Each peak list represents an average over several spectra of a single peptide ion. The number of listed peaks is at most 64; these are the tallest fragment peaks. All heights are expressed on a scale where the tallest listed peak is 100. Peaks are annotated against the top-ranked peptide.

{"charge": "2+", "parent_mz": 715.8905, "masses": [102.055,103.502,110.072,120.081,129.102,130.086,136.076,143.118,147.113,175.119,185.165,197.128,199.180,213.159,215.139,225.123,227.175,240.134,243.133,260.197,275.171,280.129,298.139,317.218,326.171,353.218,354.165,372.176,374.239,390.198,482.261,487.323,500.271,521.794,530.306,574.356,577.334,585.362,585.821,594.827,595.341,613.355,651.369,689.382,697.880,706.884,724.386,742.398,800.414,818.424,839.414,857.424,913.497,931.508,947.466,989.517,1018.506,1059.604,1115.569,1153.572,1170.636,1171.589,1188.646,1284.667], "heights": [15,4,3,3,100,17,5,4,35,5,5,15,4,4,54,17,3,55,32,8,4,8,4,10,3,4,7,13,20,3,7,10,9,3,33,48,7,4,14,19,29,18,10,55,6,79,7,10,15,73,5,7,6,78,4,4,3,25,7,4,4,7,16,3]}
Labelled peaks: 102.055 (a1), 129.102 (y1-H2O), 130.086 (y1-NH3), 147.113 (y1), 215.139 (a2), 225.123 (b2-H2O), 243.133 (b2), 260.197 (y2), 317.218 (y3), 354.165 (b3-H2O), 372.176 (b3), 374.239 (y4), 482.261 (b4-H2O), 487.323 (y5), 500.271 (b4), 521.794 (y10-NH3++), 530.306 (y10++), 574.356 (y6), 585.362 (a5), 585.821 (y11-H2O++), 594.827 (y11++), 595.341 (b5-H2O), 613.355 (b5), 651.369 (y12++), 689.382 (y7), 706.884 (p-H2O++), 724.386 (b6-H2O), 742.398 (b6), 800.414 (y8-H2O), 818.424 (y8), 839.414 (b7-H2O), 857.424 (b7), 913.497 (y9-H2O), 931.508 (y9), 1059.604 (y10), 1153.572 (b11-H2O), 1170.636 (y11-H2O), 1171.589 (b11), 1188.646 (y11), 1284.667 (b12)
Peptide: ELEKLEN(+0.98)SLGGIK
Confidence in the match: confident, 99%
Competing matches: none in contention
Mods: deamidation on N7
Formula: C62H107N15O23
Matched intensity: 85%
Backbone bonds with an ion: 12 of 12
Protein: Small ribosomal subunit protein uS2 (rpsB, P0A7V0)
Position in protein: 140-152
Organism: Escherichia coli
Stretches of unproven order: none

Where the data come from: The specimen is from Escherichia coli. Ions fragmented via HCD.